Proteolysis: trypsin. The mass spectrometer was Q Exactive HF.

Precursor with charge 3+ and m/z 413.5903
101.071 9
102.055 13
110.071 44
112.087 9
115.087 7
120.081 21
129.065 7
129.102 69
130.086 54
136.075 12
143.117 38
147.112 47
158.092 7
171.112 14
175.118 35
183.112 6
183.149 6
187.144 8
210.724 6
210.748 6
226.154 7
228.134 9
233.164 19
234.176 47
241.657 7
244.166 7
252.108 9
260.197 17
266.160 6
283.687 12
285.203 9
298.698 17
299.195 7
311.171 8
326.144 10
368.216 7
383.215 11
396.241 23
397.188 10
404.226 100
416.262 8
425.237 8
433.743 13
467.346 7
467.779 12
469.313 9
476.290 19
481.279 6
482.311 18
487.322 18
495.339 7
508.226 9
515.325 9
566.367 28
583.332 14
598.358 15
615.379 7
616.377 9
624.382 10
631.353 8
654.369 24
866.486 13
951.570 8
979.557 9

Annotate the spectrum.
Imm-Q (101.07), Imm-E (102.06), Imm-R-NH3 (112.09), y1-H2O (129.10), y1-NH3 (130.09), y1 (147.11), y3^2 (187.14), int GGL (228.13), y5^2 (244.17), y2 (260.20), b2 (285.20), b6-NH3^2 (368.22), b8-NH3^2 (425.24), b8^2 (433.74), a4 (467.35), b9-H2O^2 (481.28), y5 (487.32), b4 (495.34), y6-NH3 (598.36), y6 (615.38), b5 (624.38), b8 (866.49), a9 (951.57), b9 (979.56)

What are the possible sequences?
RKPLEQGGLLK
Probability correct: 0.99

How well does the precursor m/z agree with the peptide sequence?
A theoretical m/z of 413.5908 puts the error at -1.3 ppm.

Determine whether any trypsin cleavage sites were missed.
1; cleavage was missed after R1.

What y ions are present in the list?
y1, y2, y3, y5 and y6.